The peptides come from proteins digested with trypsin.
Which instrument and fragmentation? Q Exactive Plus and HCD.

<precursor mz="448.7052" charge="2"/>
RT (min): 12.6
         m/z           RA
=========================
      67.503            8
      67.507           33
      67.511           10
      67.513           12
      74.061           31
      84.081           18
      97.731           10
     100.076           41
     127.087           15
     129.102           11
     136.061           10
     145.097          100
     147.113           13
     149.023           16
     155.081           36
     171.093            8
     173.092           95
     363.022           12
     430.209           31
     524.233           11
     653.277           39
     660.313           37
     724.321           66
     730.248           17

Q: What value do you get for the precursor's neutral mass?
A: In daltons, 895.396, from (m/z − 1.00728) × 2.

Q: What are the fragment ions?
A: 74.061 -> imm T, 84.081 -> imm K-NH3, 129.102 -> y1-H2O, 145.097 -> a2, 147.113 -> y1, 155.081 -> b2-H2O, 173.092 -> b2, 524.233 -> y4, 653.277 -> y5, 724.321 -> y6

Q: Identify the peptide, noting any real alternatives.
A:
1. ATAEEM[+15.9949]TK (99%)

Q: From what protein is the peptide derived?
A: Histone deacetylase 2 (HDAC2, Q92769), residues 60 to 67.

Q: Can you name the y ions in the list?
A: y1, y4, y5 and y6.

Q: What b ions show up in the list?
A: b2.

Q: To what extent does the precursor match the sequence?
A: The calculated m/z comes out at 448.7051, for an error of +0.2 ppm.